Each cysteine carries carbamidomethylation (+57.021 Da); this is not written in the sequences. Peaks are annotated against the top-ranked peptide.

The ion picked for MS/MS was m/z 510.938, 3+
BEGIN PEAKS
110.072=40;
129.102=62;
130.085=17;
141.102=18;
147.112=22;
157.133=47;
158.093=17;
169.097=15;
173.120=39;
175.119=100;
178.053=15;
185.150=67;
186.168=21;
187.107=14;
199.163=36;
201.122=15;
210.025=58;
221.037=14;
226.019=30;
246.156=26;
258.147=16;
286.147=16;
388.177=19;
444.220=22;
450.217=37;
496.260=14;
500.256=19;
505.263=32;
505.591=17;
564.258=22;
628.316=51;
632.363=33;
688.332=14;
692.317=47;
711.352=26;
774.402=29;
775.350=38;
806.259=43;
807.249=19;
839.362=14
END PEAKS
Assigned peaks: 175.12 -> y1, 246.16 -> y2, 632.36 -> y6, 286.15 -> b2, 450.22 -> b8++, 158.09 -> y1-NH3, 505.26 -> precursor-NH3+++
First choice: REGRPSTDATLTAR
Assignment confidence: fairly confident
Theoretical neutral mass: 1529.7910 Da
Bonds covered: 4 of 13
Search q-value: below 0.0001
From protein: Polyribonucleotide nucleotidyltransferase (pnp, Q04LT4)
Taxon: Streptococcus pneumoniae

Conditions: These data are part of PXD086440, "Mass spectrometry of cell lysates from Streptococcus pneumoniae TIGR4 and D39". Species listed for the study: Streptococcus pneumoniae TIGR4 and Streptococcus pneumoniae D39. Sample conditions: strain: TIGR4; genotype: wild type; material: cell lysate; extract: size-exclusion fractions 4-5, >10 kDa, SDS-PAGE band. Protease used: trypsin. MS/MS acquired on Q Exactive HF.